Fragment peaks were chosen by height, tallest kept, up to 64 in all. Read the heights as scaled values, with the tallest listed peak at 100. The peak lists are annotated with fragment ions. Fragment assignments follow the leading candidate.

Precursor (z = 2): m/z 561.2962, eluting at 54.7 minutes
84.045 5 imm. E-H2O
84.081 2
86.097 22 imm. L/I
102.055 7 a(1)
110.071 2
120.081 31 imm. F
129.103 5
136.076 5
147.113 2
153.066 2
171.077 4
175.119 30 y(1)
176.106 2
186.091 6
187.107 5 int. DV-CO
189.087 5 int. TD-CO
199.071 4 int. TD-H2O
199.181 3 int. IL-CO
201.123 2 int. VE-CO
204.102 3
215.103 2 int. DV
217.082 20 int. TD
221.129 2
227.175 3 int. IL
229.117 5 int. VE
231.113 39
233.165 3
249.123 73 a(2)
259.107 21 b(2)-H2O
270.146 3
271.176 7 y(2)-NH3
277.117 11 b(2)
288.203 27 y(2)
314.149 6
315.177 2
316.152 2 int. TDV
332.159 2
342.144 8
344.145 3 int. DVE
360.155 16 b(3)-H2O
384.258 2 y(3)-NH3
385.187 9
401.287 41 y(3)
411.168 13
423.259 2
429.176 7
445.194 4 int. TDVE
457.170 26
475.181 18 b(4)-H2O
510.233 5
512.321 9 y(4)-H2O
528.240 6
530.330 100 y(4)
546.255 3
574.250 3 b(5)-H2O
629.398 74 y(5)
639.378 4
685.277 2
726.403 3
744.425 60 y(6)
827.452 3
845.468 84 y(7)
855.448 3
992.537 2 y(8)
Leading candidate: EFTDVEILR [very high, 99%]
Chemical formula: C50H80N12O17 | Calculated monoisotopic mass: 1120.5764 Da | Precursor error: +1.3 ppm | Backbone bonds with an ion: 8 of 8 | Protein match: UDENN domain-containing protein (SMACR_09128, A0A8S8ZGG5) | Residues: 147-155 | Taxon: Sordaria macrospora | Precursor neutral mass: 1120.578 Da | Stretches of unproven order: none

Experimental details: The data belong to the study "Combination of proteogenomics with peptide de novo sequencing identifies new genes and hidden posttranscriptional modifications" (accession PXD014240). The biological source of the sample is Sordaria macrospora. Conditions of this sample: strain: R19027 (wild type); genotype: wild type; genome: PRJNA391581; material: mycelium; time: 7 days; medium: BMM liquid medium; method: trypsin digestion, pH 8. The protein sample was treated with trypsin for digestion.